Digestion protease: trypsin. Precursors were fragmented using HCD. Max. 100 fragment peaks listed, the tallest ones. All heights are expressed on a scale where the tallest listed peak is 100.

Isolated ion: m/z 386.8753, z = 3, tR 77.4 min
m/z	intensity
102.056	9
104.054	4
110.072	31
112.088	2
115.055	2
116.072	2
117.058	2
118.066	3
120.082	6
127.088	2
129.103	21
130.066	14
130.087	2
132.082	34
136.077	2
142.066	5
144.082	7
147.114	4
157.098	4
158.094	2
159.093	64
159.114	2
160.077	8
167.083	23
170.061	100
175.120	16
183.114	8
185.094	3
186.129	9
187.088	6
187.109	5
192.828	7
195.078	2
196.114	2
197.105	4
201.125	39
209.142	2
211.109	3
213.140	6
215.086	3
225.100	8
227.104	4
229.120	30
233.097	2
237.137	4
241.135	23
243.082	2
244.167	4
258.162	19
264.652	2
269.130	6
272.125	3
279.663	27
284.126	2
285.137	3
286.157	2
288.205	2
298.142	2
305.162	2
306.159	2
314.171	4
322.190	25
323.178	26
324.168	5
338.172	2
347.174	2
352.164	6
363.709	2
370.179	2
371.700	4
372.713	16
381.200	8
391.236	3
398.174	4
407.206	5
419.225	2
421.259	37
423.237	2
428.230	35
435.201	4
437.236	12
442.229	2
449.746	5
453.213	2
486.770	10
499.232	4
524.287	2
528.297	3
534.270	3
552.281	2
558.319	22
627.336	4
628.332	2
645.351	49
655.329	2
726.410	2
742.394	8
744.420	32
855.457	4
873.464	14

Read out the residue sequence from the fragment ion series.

Precursor record: m/z 386.8753 | charge 3+ | neutral mass 1157.604 Da.

Start at 19.018 (water plus a proton) and follow the y series from the C-terminus:
y1 175.120: +156.102 = R
y2 322.190: +147.070 = F
y3 421.259: +99.069 = V
y4 558.319: +137.060 = H
y5 645.351: +87.032 = S
y6 744.420: +99.069 = V
y7 873.464: +129.044 = tentatively E
Last y -> MH+ (whole peptide): 285.15 = a gap that may be E + R, or V + W (this step gives no order)

Result: {285.15}{129.044}VSHVFR, incomplete where a mass is shown.

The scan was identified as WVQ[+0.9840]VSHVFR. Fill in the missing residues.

The gap of 285.15 is WV, calculated 285.148.
The gap of 129.044 is Q[+0.9840], calculated 129.043.
The peptide's calculated mass is 1157.598 Da.

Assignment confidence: 99%
Interpreted peaks: 159.09 is Imm-W; 645.35 is y(5); 201.13 is int. VQ[+0.9840]-CO; 421.26 is y(3); 428.23 is y(7)-H2O^2; 744.42 is y(6); 110.07 is Imm-H; 229.12 is int. VQ[+0.9840]; 279.66 is y(4)^2; 323.18 is y(5)^2; 322.19 is y(2); 558.32 is y(4); 258.16 is a(2); 175.12 is y(1); 372.71 is y(6)^2; 873.46 is y(7); 437.24 is y(7)^2; 486.77 is y(8)^2; 225.10 is int. SH; 381.20 is precursor-NH3^3; 120.08 is Imm-F; 324.17 is int. VSH; 187.11 is int. VS; 314.17 is y(5)-H2O^2; 197.11 is int. SH-CO; 627.34 is y(5)-H2O; 398.17 is b(3)-NH3; 855.46 is y(7)-H2O; 237.14 is int. HV; 286.16 is b(2); 305.16 is y(2)-NH3; 209.14 is int. HV-CO; 159.11 is int. VS-CO; 158.09 is y(1)-NH3; 726.41 is y(6)-H2O; 112.09 is Imm-R-NH3; 363.71 is y(6)-H2O^2; 453.21 is int. Q[+0.9840]VSH; 306.16 is int. VSH-H2O; 423.24 is int. VSHV